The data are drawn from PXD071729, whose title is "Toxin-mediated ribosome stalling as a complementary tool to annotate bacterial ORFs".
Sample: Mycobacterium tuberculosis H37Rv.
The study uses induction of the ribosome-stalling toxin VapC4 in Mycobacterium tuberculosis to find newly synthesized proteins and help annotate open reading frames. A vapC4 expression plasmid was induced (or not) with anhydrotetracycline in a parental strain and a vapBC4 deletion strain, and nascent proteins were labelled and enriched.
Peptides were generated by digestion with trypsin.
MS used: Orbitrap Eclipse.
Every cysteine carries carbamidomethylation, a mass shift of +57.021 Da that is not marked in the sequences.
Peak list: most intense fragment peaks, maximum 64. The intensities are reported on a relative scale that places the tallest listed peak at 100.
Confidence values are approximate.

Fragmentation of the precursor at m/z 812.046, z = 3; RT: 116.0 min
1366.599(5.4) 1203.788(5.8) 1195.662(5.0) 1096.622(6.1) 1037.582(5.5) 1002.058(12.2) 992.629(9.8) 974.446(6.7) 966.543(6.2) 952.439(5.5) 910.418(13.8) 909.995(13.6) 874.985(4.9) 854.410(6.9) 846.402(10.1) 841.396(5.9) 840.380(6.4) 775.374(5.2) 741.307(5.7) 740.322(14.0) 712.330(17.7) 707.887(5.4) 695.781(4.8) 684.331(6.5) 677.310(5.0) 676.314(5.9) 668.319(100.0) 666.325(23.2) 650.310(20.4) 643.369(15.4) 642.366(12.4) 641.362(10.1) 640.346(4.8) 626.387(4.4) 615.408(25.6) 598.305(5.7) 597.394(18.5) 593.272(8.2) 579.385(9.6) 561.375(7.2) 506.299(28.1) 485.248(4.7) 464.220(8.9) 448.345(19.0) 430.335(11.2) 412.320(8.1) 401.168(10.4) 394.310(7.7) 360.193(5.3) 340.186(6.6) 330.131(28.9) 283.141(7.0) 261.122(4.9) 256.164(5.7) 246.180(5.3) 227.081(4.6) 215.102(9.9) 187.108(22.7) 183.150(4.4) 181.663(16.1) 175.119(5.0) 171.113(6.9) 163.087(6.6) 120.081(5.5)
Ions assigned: 175.12 y1 | 187.11 a2 | 215.10 b2 | 330.13 b3 | 401.17 b4 | 464.22 y3 | 593.27 y4 | 775.37 y6-64 | 841.40 b8 | 910.42 y7 | 952.44 b9-17 | 1366.60 y12
Peptide candidates:
#1 DVDAPLETQVADAAQAVM[Oxidation]EAW[Dioxidation]R | 40%
#2 something else | 60%